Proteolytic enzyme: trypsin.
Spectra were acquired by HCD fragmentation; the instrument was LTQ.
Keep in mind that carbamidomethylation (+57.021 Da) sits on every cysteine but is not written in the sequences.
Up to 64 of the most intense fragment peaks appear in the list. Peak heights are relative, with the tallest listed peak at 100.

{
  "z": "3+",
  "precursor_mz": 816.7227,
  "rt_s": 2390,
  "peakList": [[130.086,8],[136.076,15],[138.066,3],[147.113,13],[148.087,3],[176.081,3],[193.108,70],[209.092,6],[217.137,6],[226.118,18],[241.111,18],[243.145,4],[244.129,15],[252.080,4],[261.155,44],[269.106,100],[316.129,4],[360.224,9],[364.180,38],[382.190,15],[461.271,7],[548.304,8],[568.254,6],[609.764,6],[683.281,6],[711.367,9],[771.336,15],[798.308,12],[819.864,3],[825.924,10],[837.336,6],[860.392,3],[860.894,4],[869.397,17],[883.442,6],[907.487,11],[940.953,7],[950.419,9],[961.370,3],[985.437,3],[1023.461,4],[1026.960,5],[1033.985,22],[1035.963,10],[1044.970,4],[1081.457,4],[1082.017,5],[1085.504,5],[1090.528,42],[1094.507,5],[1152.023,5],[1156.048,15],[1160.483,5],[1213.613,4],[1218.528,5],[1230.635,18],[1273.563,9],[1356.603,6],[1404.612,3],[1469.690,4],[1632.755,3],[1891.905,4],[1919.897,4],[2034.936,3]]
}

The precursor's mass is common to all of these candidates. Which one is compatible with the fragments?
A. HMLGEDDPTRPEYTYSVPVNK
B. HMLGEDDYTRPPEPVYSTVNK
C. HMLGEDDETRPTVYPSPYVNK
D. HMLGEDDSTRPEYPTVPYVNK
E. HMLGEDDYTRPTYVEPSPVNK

Best fit: B

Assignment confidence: 99%
Peak identities:
- 269.106: b2
- 261.155: y2
- 1090.528: y19(2+)
- 364.180: b3-18
- 1033.985: y18(2+)
- 1230.635: y11
- 241.111: a2
- 869.397: b15(2+)
- 382.190: b3
- 136.076: immonium Y
- 244.129: y2-17
- 1156.048: y20(2+)
- 771.336: b13(2+)
- 147.113: y1
- 798.308: b7
- 907.487: y8
- 825.924: y14(2+)
- 1035.963: b18-18(2+)
- 360.224: y3
- 711.367: y6
- 548.304: y5
- 130.086: y1-17
- 461.271: y4
- 940.953: y16(2+)
- 883.442: y15(2+)
- 683.281: b6
- 609.764: b10(2+)
- 568.254: b5
- 1094.507: b19(2+)
- 1082.017: y19-17(2+)
- 1218.528: b10
- 1085.504: b19-18(2+)
- 860.894: b15-18(2+) 13C
- 243.145: y2-18
- 1213.613: y11-17
- 1044.970: b18(2+)
- 819.864: b14(2+)
- 985.437: b17-18(2+)
- 860.392: b15-18(2+)
- 961.370: b8